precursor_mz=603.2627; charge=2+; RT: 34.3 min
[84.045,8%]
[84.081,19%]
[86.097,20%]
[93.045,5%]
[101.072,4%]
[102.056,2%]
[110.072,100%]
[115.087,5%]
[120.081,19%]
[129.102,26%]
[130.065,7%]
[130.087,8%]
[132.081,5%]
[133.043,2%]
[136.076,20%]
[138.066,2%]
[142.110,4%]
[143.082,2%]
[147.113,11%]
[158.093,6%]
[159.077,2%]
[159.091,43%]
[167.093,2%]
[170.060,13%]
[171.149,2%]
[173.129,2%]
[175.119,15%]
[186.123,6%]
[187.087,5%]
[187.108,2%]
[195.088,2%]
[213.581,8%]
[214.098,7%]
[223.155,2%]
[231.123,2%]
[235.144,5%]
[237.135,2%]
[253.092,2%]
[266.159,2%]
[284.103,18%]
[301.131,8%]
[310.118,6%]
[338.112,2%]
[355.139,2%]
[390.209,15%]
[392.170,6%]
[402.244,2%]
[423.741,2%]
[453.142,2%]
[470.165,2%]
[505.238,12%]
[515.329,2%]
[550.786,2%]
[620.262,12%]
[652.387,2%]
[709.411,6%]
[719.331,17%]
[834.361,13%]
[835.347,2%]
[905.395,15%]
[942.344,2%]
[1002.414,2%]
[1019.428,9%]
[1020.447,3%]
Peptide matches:
1) WNADVDDSQR, probability 99%
Modifications: none
Calculated mass: 1204.5109 Da
Precursor error: -0.0 ppm
Share of listed intensity explained: 36%
Neutral mass: 1204.511 Da
Order not fixed by the main ion series: S8-Q9
Peaks accounted for: imm. W 159.091, b2-NH3 284.103, y6 719.331, y8 905.395, y1 175.119, y3 390.209, y7 834.361, y5 620.262, y4 505.238, y9 1019.428, b2 301.131, imm. Q-NH3 84.045, y1-NH3 158.093, imm. Q 101.072, b4-NH3 470.165, b3-NH3 355.139, y9-NH3 1002.414

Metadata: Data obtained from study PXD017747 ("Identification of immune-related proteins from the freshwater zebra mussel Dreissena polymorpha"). The sample originates from Dreissena polymorpha. The digesting enzyme was trypsin. Note that the instrument was Q Exactive HF.